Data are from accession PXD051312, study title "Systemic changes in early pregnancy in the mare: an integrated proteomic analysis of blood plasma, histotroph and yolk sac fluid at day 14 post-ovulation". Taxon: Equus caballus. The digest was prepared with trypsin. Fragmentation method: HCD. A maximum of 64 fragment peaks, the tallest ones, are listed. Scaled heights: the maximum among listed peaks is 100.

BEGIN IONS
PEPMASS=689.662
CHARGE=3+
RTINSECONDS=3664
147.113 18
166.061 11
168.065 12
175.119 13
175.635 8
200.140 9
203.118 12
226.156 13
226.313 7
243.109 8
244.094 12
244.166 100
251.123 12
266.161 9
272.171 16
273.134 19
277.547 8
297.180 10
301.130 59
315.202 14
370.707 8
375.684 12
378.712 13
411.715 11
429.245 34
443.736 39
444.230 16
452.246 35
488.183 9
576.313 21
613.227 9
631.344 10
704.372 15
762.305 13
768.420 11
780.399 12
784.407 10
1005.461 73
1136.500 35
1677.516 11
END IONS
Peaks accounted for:
147.113 y1 +K
244.166 y2 +P
315.202 y3 +A
429.245 y4 +N
576.313 y5 +F
704.372 y6 +Q
1005.461 y9 +GED
1136.500 y10 +M
301.130 b2 +YH
784.407 b6
226.156 y2-18
273.134 a2
243.109 int(QN)
244.094 int(DQ)
266.161 int(HK)
Proposed peptides:
1. YHKQNLFMGEDQFNAPK (0.99)
Chemical formula: C93H135N25O27S
Calculated monoisotopic mass: 2065.9680 Da
Matched intensity: 57%
Cleavages seen: 10 of 16
Source protein: Pantetheinase (VNN1, F6Z129)
Residues: 177-193
Observed mass: 2065.964 Da